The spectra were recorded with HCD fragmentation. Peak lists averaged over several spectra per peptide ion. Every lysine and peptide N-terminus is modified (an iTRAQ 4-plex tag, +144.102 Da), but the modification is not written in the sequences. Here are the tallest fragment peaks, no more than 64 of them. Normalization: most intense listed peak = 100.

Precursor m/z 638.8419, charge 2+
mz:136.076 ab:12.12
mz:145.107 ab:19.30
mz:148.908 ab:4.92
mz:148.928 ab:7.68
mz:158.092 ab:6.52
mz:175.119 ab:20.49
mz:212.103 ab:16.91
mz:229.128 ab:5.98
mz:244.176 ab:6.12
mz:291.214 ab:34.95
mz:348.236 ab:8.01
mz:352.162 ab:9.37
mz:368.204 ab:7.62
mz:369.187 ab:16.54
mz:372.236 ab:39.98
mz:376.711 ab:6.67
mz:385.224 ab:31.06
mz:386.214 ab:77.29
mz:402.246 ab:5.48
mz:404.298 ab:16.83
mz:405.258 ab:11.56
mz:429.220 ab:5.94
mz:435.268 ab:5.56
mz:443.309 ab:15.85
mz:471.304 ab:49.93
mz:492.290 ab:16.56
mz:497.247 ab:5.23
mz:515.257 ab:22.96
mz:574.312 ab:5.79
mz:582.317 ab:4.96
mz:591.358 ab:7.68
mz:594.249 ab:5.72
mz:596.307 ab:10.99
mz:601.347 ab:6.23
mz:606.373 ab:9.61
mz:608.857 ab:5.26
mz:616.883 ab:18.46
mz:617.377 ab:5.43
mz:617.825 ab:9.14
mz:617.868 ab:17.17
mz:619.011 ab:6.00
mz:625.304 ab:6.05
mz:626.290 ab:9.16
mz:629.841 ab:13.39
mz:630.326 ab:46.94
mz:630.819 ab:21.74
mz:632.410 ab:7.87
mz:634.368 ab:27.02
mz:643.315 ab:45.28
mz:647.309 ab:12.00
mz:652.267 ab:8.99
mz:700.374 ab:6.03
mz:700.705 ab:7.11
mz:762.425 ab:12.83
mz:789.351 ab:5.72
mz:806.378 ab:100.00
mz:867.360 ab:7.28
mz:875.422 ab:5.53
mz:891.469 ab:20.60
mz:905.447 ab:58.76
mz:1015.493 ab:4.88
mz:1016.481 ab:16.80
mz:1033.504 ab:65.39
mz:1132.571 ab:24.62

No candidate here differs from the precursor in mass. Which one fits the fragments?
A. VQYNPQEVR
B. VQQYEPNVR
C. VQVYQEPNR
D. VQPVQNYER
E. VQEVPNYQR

The peptide is VQVYQEPNR (C).

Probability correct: 99%
Ions assigned: 136.076 = immonium Y; 145.107 = cleaved tag; 158.092 = y1-NH3; 175.119 = y1; 212.103 = int. PN; 244.176 = b1; 368.204 = y3-H2O; 369.187 = y3-NH3; 372.236 = b2; 386.214 = y3; 443.309 = a3; 471.304 = b3; 497.247 = y4-H2O; 515.257 = y4; 606.373 = a4; 625.304 = y5-H2O; 626.290 = y5-NH3; 629.841 = precursor-H2O++; 630.326 = precursor-NH3++; 630.819 = precursor-NH3++ iso1; 634.368 = b4; 643.315 = y5; 762.425 = b5; 789.351 = y6-NH3; 806.378 = y6; 891.469 = b6; 905.447 = y7; 1015.493 = y8-H2O; 1016.481 = y8-NH3; 1033.504 = y8